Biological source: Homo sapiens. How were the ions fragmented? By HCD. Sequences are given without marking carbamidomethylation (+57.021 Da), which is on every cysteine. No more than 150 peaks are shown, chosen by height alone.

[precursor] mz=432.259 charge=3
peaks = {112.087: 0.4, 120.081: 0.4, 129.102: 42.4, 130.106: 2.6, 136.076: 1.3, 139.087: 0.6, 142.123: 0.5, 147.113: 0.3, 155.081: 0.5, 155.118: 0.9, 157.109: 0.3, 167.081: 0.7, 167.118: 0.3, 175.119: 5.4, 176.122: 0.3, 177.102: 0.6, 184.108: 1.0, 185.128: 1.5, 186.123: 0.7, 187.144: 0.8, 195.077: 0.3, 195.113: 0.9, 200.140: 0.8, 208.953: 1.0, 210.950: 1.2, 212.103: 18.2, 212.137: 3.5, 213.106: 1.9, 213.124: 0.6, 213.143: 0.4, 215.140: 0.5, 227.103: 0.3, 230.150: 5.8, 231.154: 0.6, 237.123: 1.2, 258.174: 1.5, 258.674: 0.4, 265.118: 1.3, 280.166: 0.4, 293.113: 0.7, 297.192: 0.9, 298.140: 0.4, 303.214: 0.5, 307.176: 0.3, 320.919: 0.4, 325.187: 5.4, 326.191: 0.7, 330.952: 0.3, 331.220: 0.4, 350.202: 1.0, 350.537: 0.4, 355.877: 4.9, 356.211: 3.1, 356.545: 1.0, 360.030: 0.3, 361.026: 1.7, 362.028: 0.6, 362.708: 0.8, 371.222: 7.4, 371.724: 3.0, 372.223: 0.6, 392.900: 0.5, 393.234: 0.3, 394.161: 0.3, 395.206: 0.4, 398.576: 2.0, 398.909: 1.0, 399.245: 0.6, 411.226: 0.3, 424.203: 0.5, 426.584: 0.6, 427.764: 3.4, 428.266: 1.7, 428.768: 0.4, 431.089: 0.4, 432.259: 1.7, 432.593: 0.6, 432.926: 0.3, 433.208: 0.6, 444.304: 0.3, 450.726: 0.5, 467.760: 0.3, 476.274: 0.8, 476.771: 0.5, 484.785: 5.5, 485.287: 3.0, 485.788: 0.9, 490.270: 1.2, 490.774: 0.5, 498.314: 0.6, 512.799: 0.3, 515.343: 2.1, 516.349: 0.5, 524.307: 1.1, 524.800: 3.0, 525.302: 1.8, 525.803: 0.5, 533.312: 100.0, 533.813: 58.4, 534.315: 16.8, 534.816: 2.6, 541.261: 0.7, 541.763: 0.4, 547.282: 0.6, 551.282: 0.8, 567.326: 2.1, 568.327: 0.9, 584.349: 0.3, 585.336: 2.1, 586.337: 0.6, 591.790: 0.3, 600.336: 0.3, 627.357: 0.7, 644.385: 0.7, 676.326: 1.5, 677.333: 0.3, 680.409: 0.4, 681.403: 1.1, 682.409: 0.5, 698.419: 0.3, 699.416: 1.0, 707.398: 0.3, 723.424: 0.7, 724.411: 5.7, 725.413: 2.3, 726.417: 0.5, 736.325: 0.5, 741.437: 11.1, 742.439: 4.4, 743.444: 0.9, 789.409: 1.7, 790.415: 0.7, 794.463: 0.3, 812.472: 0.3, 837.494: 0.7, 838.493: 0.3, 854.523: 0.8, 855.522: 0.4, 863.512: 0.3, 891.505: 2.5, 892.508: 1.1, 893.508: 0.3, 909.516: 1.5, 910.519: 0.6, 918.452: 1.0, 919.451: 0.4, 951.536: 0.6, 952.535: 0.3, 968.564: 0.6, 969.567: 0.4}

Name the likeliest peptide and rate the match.
TKPNIPEAIRR
Match confidence: almost certain
Lower-ranked matches: none

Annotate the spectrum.
175.119 [y1], 331.220 [y2], 444.304 [y3], 515.343 [y4], 258.174 [y4²⁺], 644.385 [y5], 741.437 [y6], 371.222 [y6²⁺], 854.523 [y7], 427.764 [y7²⁺], 968.564 [y8], 484.785 [y8²⁺], 533.312 [y9²⁺], 355.877 [y9³⁺], 398.576 [y10³⁺], 230.150 [b2], 157.109 [y1-H2O], 498.314 [y4-NH3], 627.357 [y5-NH3], 723.424 [y6-H2O], 724.411 [y6-NH3], 362.708 [y6-NH3²⁺], 837.494 [y7-NH3], 951.536 [y8-NH3], 476.274 [y8-NH3²⁺], 524.307 [y9-H2O²⁺], 524.800 [y9-NH3²⁺], 212.137 [b2-H2O], 213.124 [b2-NH3], 426.584 [prec-NH3³⁺], 432.259 [prec³⁺], 184.108 [internal PN-CO], 185.128 [internal AI], 212.103 [internal PN], 227.103 [internal PE], 298.140 [internal PEA], 325.187 [internal PNI], 411.226 [internal IPEA], 551.282 [internal PNIPE], 567.326 [internal PEAIR], 112.087 [R-NH3 immonium], 176.122 [y1 13C], 213.106 [internal PN 13C], 213.143 [b2-H2O 13C], 231.154 [b2 13C], 258.674 [y4²⁺ 13C], 326.191 [internal PNI 13C], 356.211 [y9³⁺ 13C], 356.545 [y9³⁺ 13C2], 371.724 [y6²⁺ 13C], 372.223 [y6²⁺ 13C2], 398.909 [y10³⁺ 13C], 399.245 [y10³⁺ 13C2], 428.266 [y7²⁺ 13C], 428.768 [y7²⁺ 13C2], 432.593 [prec³⁺ 13C], 432.926 [prec³⁺ 13C2], 485.287 [y8²⁺ 13C], 485.788 [y8²⁺ 13C2], 516.349 [y4 13C], 525.302 [y9-NH3²⁺ 13C], 525.803 [y9-NH3²⁺ 13C2], 533.813 [y9²⁺ 13C], 534.315 [y9²⁺ 13C2], 534.816 [y9²⁺ 13C3], 568.327 [internal PEAIR 13C], 725.413 [y6-NH3 13C], 726.417 [y6-NH3 13C2], 742.439 [y6 13C], 743.444 [y6 13C2], 838.493 [y7-NH3 13C], 855.522 [y7 13C], 952.535 [y8-NH3 13C], 969.567 [y8 13C]